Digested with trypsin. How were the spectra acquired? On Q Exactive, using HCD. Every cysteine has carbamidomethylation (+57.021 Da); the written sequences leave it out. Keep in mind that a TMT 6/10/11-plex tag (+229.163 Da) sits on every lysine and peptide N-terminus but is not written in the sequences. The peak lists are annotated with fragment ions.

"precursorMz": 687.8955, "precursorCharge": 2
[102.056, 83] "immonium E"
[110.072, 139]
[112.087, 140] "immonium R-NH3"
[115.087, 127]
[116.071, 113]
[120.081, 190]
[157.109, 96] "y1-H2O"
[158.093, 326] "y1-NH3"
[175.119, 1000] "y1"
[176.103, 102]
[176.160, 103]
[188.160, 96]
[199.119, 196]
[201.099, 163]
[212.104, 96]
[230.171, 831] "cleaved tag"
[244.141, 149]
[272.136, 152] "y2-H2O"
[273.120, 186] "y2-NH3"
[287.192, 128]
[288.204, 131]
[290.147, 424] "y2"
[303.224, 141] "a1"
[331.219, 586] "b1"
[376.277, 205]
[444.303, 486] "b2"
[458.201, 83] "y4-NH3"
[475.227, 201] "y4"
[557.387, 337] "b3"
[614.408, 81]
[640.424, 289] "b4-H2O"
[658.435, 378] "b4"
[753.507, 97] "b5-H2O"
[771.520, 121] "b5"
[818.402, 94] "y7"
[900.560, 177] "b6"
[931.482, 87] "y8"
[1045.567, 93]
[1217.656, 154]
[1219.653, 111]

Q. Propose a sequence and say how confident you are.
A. TLLTIENAN[Deamidated]R (confidence 98%)

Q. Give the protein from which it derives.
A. Titin (Ttn, A2ASS6), residues 28029 to 28038.

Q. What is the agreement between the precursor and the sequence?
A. Calculated m/z 687.8931 implies an error of +3.4 ppm.

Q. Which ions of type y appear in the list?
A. y1, y2, y4, y7 and y8.

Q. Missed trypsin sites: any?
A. No site was missed.